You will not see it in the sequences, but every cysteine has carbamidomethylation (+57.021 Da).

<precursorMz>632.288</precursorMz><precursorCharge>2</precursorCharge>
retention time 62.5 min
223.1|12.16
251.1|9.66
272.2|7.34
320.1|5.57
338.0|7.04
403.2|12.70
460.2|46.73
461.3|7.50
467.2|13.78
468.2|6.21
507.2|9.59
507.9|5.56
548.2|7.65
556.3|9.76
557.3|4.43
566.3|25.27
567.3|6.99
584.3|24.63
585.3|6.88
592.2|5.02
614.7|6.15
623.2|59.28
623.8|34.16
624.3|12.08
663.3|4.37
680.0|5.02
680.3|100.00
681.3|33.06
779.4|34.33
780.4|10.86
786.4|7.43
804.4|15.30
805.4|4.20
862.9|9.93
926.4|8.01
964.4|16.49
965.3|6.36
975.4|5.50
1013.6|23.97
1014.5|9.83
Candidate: SYSFVGYGNNR [very strong, 99%]
PTMs: none | Elemental formula: C56H78N16O18 | Share of listed intensity explained: 71% | Bonds covered: 7 of 10 | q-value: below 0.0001 | Protein match: Kinesin motor domain-containing protein (AB1Y20_009661, A0AB34K2N5) | Neutral mass: 1262.561 Da
Peak assignments: 403.2 (y3 +NNR), 460.2 (y4 +G), 680.3 (y6 +GY), 779.4 (y7 +V), 926.4 (y8 +F), 1013.6 (y9 +S), 507.2 (y9++), 251.1 (b2 +SY), 338.0 (b3 +S), 584.3 (b5 +FV), 804.4 (b7 +GY), 975.4 (b9 +GN), 272.2 (y2-NH3), 663.3 (y6-NH3), 320.1 (b3-H2O), 467.2 (b4-H2O), 566.3 (b5-H2O), 786.4 (b7-H2O), 223.1 (a2), 556.3 (a5), 461.3 (y4 iso1), 585.3 (b5 iso1), 681.3 (y6 iso1), 780.4 (y7 iso1), 805.4 (b7 iso1), 1014.5 (y9 iso1)

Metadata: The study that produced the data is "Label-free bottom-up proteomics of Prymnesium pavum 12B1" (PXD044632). Sample source (organism): Prymnesium parvum. Lyophilized cells lysed in urea/SDS buffer, sonicated, reduced (DTT), alkylated (IAA), trypsin digested; nanoLC C18 (150 mm) 183-min gradient, Orbitrap Fusion positive mode, data-dependent HCD with ion-trap MS2. Recorded for this sample: strain: 12B1; material: lyophilized cell pellet; extract: tryptic peptides (urea/SDS lysate). Proteolysis: trypsin. The measurements used Orbitrap Fusion as the mass spectrometer and CID for fragmentation. Fragments were measured at unit resolution, so match them within 0.5 m/z.